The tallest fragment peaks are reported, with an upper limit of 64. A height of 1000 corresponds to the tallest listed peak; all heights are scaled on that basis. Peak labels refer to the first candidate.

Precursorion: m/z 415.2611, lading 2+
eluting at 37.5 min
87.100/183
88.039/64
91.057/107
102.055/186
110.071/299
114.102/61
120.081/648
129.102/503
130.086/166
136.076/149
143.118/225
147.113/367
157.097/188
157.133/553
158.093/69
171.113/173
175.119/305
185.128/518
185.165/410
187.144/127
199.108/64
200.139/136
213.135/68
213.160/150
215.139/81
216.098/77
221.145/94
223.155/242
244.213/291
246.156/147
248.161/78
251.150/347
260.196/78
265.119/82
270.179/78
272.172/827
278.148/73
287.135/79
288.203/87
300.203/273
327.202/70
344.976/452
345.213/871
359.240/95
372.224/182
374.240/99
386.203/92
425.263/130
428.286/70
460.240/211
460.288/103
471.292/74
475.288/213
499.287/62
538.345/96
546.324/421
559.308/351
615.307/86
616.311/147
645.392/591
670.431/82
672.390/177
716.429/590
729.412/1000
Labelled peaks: 147.113 -> y1+ +K, 260.196 -> y2+ +I, 374.240 -> y3+ +N, 475.288 -> y4+ +T, 546.324 -> y5+ +A, 645.392 -> y6+ +V, 716.429 -> y7+ +A, 185.128 -> b2+ +IA, 129.102 -> y1-H2O+, 130.086 -> y1-NH3+, 157.133 -> a2+, 287.135 -> internal-ATN, 386.203 -> internal-VATN
Candidate: IAVATNIK
How sure: 99%
Close rivals: none found
Mods: none
Elemental formula: C37H68N10O11
Cleavages seen: 7 of 7
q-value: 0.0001
Neutral mass: 828.508 Da
Order not fixed by the main ion series: none

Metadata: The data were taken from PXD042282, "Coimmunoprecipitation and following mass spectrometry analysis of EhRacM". Sample origin: Entamoeba histolytica HM-1:IMSS. Sample conditions: strain: HM-1:IMSS; material: trophozoites; genotype: empty vector (pEhEx-HA mock); treatment: DSP crosslinking; medium: BIS medium; extract: anti-HA co-immunoprecipitation eluate. Proteolysis was carried out with trypsin. MS instrument: Orbitrap Fusion Lumos.